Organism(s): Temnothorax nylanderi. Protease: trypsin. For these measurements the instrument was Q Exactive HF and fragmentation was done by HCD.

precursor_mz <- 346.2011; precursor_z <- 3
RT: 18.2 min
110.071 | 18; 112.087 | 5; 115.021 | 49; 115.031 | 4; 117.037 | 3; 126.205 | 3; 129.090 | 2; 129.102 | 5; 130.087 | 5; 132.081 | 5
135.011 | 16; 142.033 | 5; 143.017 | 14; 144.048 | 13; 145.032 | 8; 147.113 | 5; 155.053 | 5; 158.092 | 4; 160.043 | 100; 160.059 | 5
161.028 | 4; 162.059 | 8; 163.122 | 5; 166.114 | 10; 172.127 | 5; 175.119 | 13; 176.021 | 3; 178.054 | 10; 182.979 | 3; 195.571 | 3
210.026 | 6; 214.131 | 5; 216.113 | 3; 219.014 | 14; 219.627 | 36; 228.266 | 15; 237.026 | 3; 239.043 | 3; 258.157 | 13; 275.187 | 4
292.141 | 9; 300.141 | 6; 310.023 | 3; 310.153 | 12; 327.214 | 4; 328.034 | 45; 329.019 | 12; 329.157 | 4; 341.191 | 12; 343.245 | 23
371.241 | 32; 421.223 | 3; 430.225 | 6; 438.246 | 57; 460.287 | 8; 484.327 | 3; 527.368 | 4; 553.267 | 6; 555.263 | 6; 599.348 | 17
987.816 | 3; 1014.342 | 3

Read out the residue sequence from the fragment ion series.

Since the precursor at m/z 346.2011 has charge 3+, its neutral mass is 1035.581 Da.

Start at 19.018 (water plus a proton) and follow the y series from the C-terminus:
y1 147.113: +128.095 = K
y2 341.191: +194.078 = H(+57.02)
y3 438.246: +97.055 = P
y4 553.267: +115.021 = D
Step from the last y ion to MH+: 483.32 = a gap (residues unknown)

b ions, from the N-terminus, starting at a proton (1.007):
b2 258.157: +257.150 = possibly E + K, or R + T
b3 371.241: +113.084 = L/I
b4 484.327: +113.086 = L/I
b5 599.348: +115.021 = D
From the last b ion to the whole peptide (MH+, less water): 419.23 = a gap (residues unknown)

These steps get as far as <257.150>LLDPH[+57.0215]K, leaving the gaps open. Mass does not tell L from I, so L stands for either.

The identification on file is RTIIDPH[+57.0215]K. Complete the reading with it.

RT weighs 257.149, for the gap of 257.150.
Whole peptide: calculated 1035.583 Da, measured 1035.581.

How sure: 90%
Ion assignments: 110.071 is Imm-H, 112.087 is Imm-R-NH3, 129.102 is y1-H2O, 130.087 is y1-NH3, 147.113 is y1, 219.627 is y3^2+, 258.157 is b2, 341.191 is y2, 343.245 is a3, 371.241 is b3, 421.223 is y3-NH3, 438.246 is y3, 484.327 is b4, 553.267 is y4, 599.348 is b5